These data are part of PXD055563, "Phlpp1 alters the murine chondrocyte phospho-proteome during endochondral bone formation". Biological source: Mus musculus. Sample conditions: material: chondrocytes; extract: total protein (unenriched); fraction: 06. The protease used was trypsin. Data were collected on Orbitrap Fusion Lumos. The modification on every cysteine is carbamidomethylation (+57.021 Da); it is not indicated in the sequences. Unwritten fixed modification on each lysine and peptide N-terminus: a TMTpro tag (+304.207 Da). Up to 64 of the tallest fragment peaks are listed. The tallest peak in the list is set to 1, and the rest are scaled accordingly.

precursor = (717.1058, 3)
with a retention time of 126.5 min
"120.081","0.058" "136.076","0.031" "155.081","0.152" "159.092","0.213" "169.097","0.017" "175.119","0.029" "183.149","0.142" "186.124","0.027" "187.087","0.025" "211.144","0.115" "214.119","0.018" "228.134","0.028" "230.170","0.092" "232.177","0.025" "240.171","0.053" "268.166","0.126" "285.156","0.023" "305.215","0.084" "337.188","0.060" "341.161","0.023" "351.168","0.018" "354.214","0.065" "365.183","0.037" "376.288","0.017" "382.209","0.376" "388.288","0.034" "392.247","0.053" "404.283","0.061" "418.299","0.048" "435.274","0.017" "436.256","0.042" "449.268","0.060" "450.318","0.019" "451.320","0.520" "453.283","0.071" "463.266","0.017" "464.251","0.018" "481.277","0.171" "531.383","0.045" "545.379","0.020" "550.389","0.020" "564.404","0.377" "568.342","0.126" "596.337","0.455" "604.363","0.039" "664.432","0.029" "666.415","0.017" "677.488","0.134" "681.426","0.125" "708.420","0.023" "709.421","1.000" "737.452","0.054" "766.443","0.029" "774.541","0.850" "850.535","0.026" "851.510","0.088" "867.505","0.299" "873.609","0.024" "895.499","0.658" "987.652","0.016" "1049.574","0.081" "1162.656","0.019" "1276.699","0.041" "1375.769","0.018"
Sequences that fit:
#1 SGFLWPGLNVPLIK, 0.99
Mods: only the fixed ones
Calculated monoisotopic mass: 2148.2956 Da
Matched intensity: 84%
Cleavages seen: 12 of 13
Species: Mus musculus
Stretches of unproven order: P6-G7
Fragment assignments:
451.320	y1
564.404	y2
677.488	y3
774.541	y4
873.609	y5
987.652	y6
392.247	b1
449.268	b2
596.337	b3
709.421	b4
895.499	b5
1049.574	b7
1162.656	b8
1276.699	b9
1375.769	b10
568.342	a3
681.426	a4
867.505	a5
155.081	internal-PG
183.149	internal-PL-CO
186.124	internal-NV-CO
211.144	internal-PL
214.119	internal-NV
228.134	internal-LN
268.166	internal-PGL
285.156	internal-GLN
341.161	internal-WPG
382.209	internal-PGLN
481.277	internal-PGLNV
120.081	imm(F)
159.092	imm(W)
305.215	whole tag